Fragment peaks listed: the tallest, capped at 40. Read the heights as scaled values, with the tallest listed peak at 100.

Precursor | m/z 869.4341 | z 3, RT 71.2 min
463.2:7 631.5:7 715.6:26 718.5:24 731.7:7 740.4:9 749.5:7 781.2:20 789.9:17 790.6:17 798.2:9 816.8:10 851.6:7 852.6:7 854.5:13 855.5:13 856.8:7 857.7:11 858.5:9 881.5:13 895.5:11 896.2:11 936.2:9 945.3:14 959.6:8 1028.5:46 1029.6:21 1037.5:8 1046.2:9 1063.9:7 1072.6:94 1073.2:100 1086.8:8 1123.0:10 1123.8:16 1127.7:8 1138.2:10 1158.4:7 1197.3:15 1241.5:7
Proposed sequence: VDFTPEGAGTYKVNVFYSDIEVR [0.99]
PTMs: none; Molecular formula: C119H176N28O38; Calculated mass: 2605.2700 Da; Error: +4.0 ppm; Share of listed intensity explained: 56%; Cleavages seen: 13 of 22; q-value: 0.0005
Fragment ions: 463.2 is b4+, 631.5 is y5+, 715.6 is y19+++, 718.5 is y6+, 740.4 is b14++, 789.9 is b15++, 798.2 is y21+++, 816.8 is y13++, 854.5 is b16-H2O++, 881.5 is y7+, 895.5 is y15++, 936.2 is b17-H2O++, 945.3 is b17++, 959.6 is y17++, 1028.5 is y8+, 1029.6 is y8+ isotope, 1046.2 is b19++, 1072.6 is y19++, 1123.0 is y20++, 1127.7 is y9+, 1241.5 is y10+

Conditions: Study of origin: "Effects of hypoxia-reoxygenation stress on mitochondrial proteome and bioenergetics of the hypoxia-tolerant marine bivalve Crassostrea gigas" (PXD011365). Taxonomy: Magallana gigas. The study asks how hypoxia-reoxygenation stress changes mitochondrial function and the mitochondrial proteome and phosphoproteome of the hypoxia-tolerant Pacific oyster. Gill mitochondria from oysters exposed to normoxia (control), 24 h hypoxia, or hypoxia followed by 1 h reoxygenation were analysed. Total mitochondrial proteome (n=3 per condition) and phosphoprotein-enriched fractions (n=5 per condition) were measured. The sample: material: gill mitochondria. The protease here was trypsin. Spectra were acquired by CID fragmentation. Expect fragment mass errors of up to 0.5 m/z.